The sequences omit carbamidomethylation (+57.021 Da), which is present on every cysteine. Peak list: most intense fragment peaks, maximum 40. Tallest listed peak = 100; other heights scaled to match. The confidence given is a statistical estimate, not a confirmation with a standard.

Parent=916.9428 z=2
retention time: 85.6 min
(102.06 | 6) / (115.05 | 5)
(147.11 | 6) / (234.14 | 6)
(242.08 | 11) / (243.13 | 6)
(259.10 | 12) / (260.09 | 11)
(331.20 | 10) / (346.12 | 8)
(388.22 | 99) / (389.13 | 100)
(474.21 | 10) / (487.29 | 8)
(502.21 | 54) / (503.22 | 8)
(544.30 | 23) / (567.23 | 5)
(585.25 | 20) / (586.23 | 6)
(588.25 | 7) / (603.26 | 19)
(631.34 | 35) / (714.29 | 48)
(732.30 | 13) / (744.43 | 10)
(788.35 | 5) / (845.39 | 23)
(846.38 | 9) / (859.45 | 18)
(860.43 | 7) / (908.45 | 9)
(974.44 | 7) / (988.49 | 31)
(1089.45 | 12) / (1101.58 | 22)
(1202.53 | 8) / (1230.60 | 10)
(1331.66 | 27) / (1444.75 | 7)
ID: (+43.01)-SEEITELEDISGVGPSK
Est. probability: 90%
Other candidates: none close
Modified residues: carbamylation on the N-terminus; Molecular formula: C76H125N19O33; Bond coverage: 15 of 16
Annotated peaks: y1 = 147.11, y2 = 234.14, b2-H2O = 242.08, b2 = 260.09, y3 = 331.20, y4 = 388.22, b3 = 389.13, a4 = 474.21, y5 = 487.29, b4 = 502.21, y6 = 544.30, b5-H2O = 585.25, b5 = 603.26, y7 = 631.34, b6-H2O = 714.29, b6 = 732.30, y8 = 744.43, b7 = 845.39, y9 = 859.45, b8 = 974.44, y10 = 988.49, b9 = 1089.45, y11 = 1101.58, b10 = 1202.53, y12 = 1230.60, y13 = 1331.66, y14 = 1444.75

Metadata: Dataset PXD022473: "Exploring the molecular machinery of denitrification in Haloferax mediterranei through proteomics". The sample under study is from Haloferax mediterranei ATCC 33500. Sample details: strain: R-4 (ATCC 33500); material: membrane fraction (detergent micelles); genotype: wild type; treatment: anaerobic with 50 mM nitrate (denitrifying); time: 6 days anaerobic incubation; medium: 20% salt water with 0.5% yeast extract; extract: Triton X-100 solubilised membrane proteins; method: reversed-phase peptide LC, positive ESI QTOF, Auto MS/MS. Proteins were subjected to digestion with trypsin. Method used for fragmentation: CID.